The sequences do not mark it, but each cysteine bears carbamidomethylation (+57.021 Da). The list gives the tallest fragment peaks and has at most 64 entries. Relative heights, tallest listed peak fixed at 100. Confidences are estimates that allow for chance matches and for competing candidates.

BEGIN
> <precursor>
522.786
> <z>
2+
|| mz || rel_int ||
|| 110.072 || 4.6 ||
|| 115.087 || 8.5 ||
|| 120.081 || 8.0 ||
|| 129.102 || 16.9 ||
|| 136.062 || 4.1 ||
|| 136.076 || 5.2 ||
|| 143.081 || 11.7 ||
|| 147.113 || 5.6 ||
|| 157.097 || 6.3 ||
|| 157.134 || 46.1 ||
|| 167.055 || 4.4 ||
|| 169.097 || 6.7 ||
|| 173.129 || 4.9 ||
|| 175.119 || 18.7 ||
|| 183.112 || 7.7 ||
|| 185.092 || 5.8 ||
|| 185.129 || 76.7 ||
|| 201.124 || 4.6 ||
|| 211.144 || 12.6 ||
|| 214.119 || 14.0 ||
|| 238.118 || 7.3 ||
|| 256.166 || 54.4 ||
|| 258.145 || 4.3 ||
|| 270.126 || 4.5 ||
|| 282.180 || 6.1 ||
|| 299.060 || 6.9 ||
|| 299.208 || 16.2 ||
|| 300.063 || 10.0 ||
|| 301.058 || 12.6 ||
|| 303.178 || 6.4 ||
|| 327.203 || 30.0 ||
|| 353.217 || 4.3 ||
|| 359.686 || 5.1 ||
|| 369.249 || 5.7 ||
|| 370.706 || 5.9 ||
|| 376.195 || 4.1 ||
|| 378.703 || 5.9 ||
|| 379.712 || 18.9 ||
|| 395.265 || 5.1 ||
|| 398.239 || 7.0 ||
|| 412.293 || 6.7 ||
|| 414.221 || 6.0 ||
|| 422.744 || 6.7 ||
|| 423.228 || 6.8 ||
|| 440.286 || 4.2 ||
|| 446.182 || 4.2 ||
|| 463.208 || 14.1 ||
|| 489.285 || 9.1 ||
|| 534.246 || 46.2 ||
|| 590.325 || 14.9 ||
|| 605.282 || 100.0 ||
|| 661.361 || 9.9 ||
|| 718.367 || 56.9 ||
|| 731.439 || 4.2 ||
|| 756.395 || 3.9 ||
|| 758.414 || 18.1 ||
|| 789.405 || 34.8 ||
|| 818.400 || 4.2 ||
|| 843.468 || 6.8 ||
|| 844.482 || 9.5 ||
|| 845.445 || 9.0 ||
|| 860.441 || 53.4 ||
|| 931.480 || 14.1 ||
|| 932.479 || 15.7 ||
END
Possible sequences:
  LAAALAACGAR - high, 99%
Modified residues: only the fixed ones
Share of listed intensity explained: 67%
Bond coverage: 9 of 10
Organism: Burkholderia thailandensis
Order not shown by the fragments: G9-A10
Matched peaks:
115.087: internal-AA-CO
143.081: internal-AA
157.134: a(2)
175.119: y(1)
185.129: b(2)
214.119: internal-AAA
256.166: b(3)
299.208: a(4)
303.178: y(3)
327.203: b(4)
359.686: y(7)++
412.293: a(5)
440.286: b(5)
446.182: y(4)-NH3
463.208: y(4)
534.246: y(5)
605.282: y(6)
718.367: y(7)
789.405: y(8)
860.441: y(9)
931.480: y(10)
932.479: y(10) isotope

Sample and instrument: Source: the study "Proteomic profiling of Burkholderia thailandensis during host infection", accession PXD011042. Species in the dataset: Homo sapiens and Burkholderia thailandensis. Sample conditions: extract: total lysate (input); fraction: gel band 9. The protease used was trypsin. Instrument of acquisition: Q Exactive.